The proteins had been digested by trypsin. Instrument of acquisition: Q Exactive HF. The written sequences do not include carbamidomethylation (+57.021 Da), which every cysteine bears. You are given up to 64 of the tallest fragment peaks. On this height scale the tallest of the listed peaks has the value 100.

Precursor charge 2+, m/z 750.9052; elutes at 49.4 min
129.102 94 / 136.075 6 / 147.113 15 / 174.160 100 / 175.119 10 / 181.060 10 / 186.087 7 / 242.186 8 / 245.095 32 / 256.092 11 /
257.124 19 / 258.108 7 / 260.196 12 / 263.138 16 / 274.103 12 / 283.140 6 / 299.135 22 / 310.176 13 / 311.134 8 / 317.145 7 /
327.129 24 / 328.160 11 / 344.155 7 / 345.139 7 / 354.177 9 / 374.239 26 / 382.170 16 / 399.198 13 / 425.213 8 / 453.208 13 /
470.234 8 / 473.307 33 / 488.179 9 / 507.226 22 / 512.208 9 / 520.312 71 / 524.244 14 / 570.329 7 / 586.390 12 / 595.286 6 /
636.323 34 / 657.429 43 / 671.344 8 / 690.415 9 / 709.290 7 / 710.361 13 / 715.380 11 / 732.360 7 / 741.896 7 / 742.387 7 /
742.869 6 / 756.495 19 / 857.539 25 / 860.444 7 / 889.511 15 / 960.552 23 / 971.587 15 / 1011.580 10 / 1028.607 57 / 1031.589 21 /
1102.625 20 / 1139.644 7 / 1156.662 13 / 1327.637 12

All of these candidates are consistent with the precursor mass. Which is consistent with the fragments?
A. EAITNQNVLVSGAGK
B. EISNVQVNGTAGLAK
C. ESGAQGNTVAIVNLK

Option C.

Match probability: 0.99
Annotated peaks: 129.102 y1-18, 1028.607 y10, 657.429 y6, 473.307 y4, 374.239 y3, 857.539 y8, 327.129 b4-18, 756.495 y7, 257.124 int GAQ, 971.587 y9, 147.113 y1, 1156.662 y11, 586.390 y5, 274.103 b3, 260.196 y2, 256.092 b3-18, 1011.580 y10-17, 512.208 b6-18, 242.186 y2-18, 345.139 b4, 344.155 int SGAQ, 742.387 p-17^2, 741.896 p-18^2, 1139.644 y11-17, 570.329 y11-17^2, 317.145 a4